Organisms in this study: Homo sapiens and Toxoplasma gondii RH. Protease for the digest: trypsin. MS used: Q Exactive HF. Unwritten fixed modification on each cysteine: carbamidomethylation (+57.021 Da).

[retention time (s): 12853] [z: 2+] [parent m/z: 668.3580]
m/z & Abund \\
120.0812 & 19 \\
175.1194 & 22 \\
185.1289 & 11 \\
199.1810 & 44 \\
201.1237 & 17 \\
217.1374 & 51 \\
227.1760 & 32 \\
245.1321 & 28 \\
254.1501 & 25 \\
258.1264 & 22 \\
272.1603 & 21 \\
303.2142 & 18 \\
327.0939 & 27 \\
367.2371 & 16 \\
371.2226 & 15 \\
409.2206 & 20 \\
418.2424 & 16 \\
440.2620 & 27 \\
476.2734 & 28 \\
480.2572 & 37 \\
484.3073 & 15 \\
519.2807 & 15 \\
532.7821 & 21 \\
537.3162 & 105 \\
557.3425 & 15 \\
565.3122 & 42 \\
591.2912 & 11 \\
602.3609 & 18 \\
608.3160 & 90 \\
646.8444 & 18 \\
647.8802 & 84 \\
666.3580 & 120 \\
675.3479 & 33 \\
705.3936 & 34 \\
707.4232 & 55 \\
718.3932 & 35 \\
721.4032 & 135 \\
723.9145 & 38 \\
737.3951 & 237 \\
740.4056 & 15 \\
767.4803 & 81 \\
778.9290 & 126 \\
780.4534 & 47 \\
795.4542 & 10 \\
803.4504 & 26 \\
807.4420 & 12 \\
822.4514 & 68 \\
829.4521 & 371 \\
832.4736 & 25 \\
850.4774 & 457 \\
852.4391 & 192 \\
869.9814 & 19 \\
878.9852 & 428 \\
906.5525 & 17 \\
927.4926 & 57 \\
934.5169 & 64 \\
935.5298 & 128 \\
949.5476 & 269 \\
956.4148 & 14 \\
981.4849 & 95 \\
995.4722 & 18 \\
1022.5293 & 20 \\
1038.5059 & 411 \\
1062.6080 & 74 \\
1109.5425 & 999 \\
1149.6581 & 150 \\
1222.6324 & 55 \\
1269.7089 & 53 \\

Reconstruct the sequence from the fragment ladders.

Precursor m/z 668.3580, charge 2+, neutral mass 1334.701 Da.

y ions, from the C-terminus, starting at water plus a proton (19.018):
y1 175.1194: +156.1016 = R
y3 409.2206: +234.1012 = possibly A + Y, or F + S, or H + P
y4 480.2572: +71.0366 = A
y5 608.3160: +128.0588 = Q
y6 721.4032: +113.0872 = L/I
y7 852.4391: +131.0359 = M
y8 981.4849: +129.0458 = E
y9 1038.5059: +57.0210 = G
y10 1109.5425: +71.0366 = A
y11 1222.6324: +113.0899 = L/I
Last y -> MH+ (whole peptide): 113.08 = L/I

Here is the b series, read from the N-terminus and starting from a proton (1.007):
b2 227.1760: +226.1687 = possibly L/I + L/I
b ion 927.4926: +700.3166 = an unread stretch
What remains between the final b ion and the whole peptide (MH+, less water)? 390.21 = an unread stretch

So far the sequence reads LLAGEMLQA{234.1012}R, with masses in place of the unread parts. Read L as L or I.

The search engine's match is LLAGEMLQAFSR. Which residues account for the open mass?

The gap of 234.1012 is FS, calculated 234.100.
Peptide mass: 1334.702 Da (calculated).

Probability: 99%
Peak assignments: 1109.5425 is y10 | 1038.5059 is y9 | 852.4391 is y7 | 721.4032 is y6 | 981.4849 is y8 | 608.3160 is y5 | 927.4926 is b9 | 1222.6324 is y11 | 199.1810 is a2 | 480.2572 is y4 | 227.1760 is b2 | 175.1194 is y1 | 409.2206 is y3 | 120.0812 is F immonium | 591.2912 is y5-NH3
Likely also present: LASLVLATFGSVR/2 at m/z 667.40, with 185.1289 is b2 | 272.1603 is b3 | 418.2424 is y4 | 565.3122 is y5 | 666.3580 is y6 | 737.3951 is y7 | 850.4774 is y8 | 949.5476 is y9 | 1149.6581 is y11